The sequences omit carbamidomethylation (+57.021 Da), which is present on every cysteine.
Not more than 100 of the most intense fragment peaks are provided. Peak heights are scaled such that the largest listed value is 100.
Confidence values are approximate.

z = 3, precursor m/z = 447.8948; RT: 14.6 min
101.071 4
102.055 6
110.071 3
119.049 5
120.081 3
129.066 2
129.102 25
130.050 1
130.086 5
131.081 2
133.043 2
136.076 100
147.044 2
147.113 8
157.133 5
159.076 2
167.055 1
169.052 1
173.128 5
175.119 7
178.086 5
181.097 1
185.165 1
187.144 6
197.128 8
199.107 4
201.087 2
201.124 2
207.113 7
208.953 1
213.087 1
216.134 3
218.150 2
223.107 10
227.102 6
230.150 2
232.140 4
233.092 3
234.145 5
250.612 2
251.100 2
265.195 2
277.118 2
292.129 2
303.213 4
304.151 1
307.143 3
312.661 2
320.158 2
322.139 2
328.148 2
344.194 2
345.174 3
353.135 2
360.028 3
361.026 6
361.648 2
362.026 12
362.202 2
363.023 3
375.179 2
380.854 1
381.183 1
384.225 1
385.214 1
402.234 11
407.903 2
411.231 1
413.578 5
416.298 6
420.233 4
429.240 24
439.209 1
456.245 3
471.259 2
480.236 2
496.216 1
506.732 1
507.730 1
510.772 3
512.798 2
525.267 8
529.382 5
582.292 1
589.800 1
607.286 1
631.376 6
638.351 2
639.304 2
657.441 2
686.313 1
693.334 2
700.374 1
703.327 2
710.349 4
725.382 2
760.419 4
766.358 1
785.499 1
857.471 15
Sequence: YSAYPETKPSAK, very strong
Modifications: none; Theoretical neutral mass: 1340.6612 Da; Error: +1.0 ppm; Intensity explained: 55%; Bond coverage: 9 of 11
Fragment ions: 147.113: y1 | 218.150: y2 | 402.234: y4 | 631.376: y6 | 760.419: y7 | 857.471: y8 | 429.240: y8++ | 510.772: y9++ | 589.800: y11++ | 251.100: b2 | 322.139: b3 | 129.102: y1-H2O | 130.086: y1-NH3 | 201.124: y2-NH3 | 384.225: y4-H2O | 420.233: y8-H2O++ | 233.092: b2-H2O | 223.107: a2 | 131.081: int(SA-CO) | 159.076: int(SA) | 199.107: int(PE-CO) | 227.102: int(PE) | 230.150: int(TK) | 328.148: int(PET) | 456.245: int(PETK) | 102.055: Imm-E | 136.076: Imm-Y

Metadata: The sample analysed here came from Homo sapiens. Sample conditions: material: ejaculated spermatozoa. For these spectra the fragmentation method was HCD.